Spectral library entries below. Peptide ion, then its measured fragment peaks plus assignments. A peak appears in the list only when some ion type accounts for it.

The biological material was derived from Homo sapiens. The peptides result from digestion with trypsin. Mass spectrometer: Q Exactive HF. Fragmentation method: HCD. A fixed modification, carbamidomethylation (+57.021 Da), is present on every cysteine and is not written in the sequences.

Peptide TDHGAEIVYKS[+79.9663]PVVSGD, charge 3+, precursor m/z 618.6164
110.072 14 immonium H
116.035 9 y1-H2O+
117.066 19 int. SG-CO
134.045 93 y1+
136.076 32 immonium Y
145.061 78 int. SG
159.113 11 int. VS-CO
169.134 16 int. PV-CO
173.056 20 y2-H2O+
187.108 21 int. VS
191.067 90 y2+
197.129 9 int. PV
260.088 10 y3-H2O+
278.099 100 y3+
292.166 9 int. YK
336.131 10 b3-H2O+
354.141 25 b3+
364.127 15 int. S[+79.9663]PV
377.167 13 y4+
391.234 8 int. VYK
482.200 11 b5+
592.290 15 b11-H3PO4++
611.242 33 b6+
690.351 38 b13-H3PO4++
724.326 68 b7+
739.340 15 b13++
739.886 53 b14-H3PO4++
783.403 8 b15-H3PO4++
823.395 58 b8+
868.382 9 y8+
986.458 37 b9+
1031.444 16 y9+
1114.553 17 b10+
Estimated confidence: 99%

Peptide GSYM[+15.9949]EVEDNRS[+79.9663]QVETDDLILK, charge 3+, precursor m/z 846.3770
129.103 14 y1-H2O+
130.087 12 y1-NH3+
136.076 100 immonium Y
147.113 31 y1+
260.197 35 y2+
277.085 20 int. M[+15.9949]E
290.114 37 b3-H2O+
308.124 30 b3+
311.106 16 int. YM[+15.9949]
437.149 13 b4-H2O+
440.149 10 int. YM[+15.9949]E
455.160 17 b4+
486.365 11 y4+
584.203 15 b5+
601.392 9 y5+
655.277 10 a6+
665.261 10 b6-H2O+
683.271 10 b6+
756.907 10 y13-H3PO4++
797.383 11 y13-NH3++
797.881 21 y13-NH3++ isotope
805.893 15 y13++
817.466 19 y7+
825.043 18 parent-CH4SO+++
825.378 39 parent-CH4SO+++ isotope
840.706 12 parent-NH3+++
863.407 20 y14++
878.940 24 y15-H3PO4++
918.920 30 y15-H2O++
927.929 30 y15++
928.429 40 y15++ isotope
928.478 20 y16-H3PO4++
946.510 44 y8+
977.463 32 y16++
992.994 29 y17-H3PO4++
1032.978 21 y17-H2O++
1033.478 33 y17-NH3++
1041.984 28 y17++
1042.489 45 y17++ isotope
1066.513 16 y18-H3PO4++
1115.500 18 y18++
1116.004 33 y18++ isotope
Estimated confidence: 99%